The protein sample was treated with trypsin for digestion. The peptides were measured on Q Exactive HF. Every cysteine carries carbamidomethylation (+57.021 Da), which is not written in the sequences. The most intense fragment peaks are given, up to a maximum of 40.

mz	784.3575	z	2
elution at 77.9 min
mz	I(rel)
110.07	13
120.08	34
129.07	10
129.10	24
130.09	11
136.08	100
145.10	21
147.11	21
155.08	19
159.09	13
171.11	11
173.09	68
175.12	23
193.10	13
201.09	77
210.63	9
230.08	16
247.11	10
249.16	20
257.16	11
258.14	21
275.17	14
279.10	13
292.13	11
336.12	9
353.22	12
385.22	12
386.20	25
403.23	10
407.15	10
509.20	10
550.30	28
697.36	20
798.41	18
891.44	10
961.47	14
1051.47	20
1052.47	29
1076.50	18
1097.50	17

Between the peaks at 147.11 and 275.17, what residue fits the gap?
The gap equals 128.06 and corresponds to glutamine (Q), which has a residue mass of 128.06.

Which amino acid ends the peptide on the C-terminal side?
Lysine [K].

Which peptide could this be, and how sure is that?
AEAGYDYTFFQQK
Probability: 0.99

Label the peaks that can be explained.
136.08 -> imm(Y), 201.09 -> b2, 173.09 -> a2, 120.08 -> imm(F), 550.30 -> y4, 386.20 -> y3-NH3, 129.10 -> y1-H2O, 258.14 -> y2-NH3, 147.11 -> y1, 697.36 -> y5, 798.41 -> y6, 1076.50 -> y8, 275.17 -> y2, 961.47 -> y7, 279.10 -> internal YD, 385.22 -> y3-H2O, 292.13 -> internal AGY, 257.16 -> y2-H2O, 130.09 -> y1-NH3, 407.15 -> internal AGYD, 403.23 -> y3, 129.07 -> internal AG, 336.12 -> internal GYD

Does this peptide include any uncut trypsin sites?
Zero missed sites.